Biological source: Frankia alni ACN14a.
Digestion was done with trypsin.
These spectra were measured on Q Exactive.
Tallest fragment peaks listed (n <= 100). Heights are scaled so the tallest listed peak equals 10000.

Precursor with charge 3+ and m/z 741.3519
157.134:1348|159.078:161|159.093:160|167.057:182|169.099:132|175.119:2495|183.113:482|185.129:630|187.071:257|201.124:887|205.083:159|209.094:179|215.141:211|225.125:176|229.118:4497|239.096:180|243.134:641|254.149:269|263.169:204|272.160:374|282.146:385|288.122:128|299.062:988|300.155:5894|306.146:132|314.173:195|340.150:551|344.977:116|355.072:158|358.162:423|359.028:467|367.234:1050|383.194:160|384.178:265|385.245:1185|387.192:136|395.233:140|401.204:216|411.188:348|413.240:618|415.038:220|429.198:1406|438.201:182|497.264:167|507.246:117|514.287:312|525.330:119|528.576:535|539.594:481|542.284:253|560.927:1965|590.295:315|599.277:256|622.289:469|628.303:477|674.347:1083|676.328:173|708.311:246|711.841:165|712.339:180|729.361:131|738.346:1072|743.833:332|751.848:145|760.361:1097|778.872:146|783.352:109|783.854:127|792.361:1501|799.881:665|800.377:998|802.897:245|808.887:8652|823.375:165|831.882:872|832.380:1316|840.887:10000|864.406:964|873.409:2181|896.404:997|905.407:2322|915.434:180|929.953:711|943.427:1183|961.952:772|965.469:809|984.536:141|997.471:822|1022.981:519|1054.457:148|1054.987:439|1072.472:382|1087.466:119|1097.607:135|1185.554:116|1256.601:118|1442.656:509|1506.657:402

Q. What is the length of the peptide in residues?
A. Residue count: 20.

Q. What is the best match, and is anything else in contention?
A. LDAIEPPAGDRYADM[+15.9949]STIDR
Posterior probability: 0.99

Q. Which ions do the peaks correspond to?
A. 157.13 -> int(AI-CO); 159.08 -> int(DA-CO); 169.10 -> int(PA); 175.12 -> y1; 185.13 -> int(AI); 187.07 -> int(DA); 201.12 -> a2; 215.14 -> int(TI); 225.13 -> int(IE-H2O); 229.12 -> b2; 243.13 -> int(IE); 272.16 -> a3; 282.15 -> b3-H2O; 300.16 -> b3; 314.17 -> int(AIE); 385.25 -> a4; 395.23 -> b4-H2O; 413.24 -> b4; 429.20 -> int(DAIE); 438.20 -> int(PPAGD); 514.29 -> a5; 542.28 -> b5; 590.30 -> y10-CH4SO++; 622.29 -> y10++; 674.35 -> y6-CH4SO; 708.31 -> y12++; 738.35 -> y6; 743.83 -> y13++; 760.36 -> y14-CH4SO++; 783.35 -> y14-H2O++; 783.85 -> y14-NH3++; 792.36 -> y14++; 808.89 -> y15-CH4SO++; 831.88 -> y15-H2O++; 832.38 -> y15-NH3++; 840.89 -> y15++; 873.41 -> y16-CH4SO++; 896.40 -> y16-H2O++; 905.41 -> y16++; 929.95 -> y17-CH4SO++; 961.95 -> y17++; 965.47 -> y18-CH4SO++; 997.47 -> y18++; 1022.98 -> y19-CH4SO++; 1054.99 -> y19++; 1087.47 -> y9

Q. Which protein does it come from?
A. Aldo-keto reductase [NADP+] (FRAAL2956, Q0RLK4), residues 284 to 303.

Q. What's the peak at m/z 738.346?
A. m/z: 738.346 | Ion: y6 | Description: the last 6 residues (MSTIDR), charge 1+

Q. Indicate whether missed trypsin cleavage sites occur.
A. Cleavage did not occur after R11; the total is 1.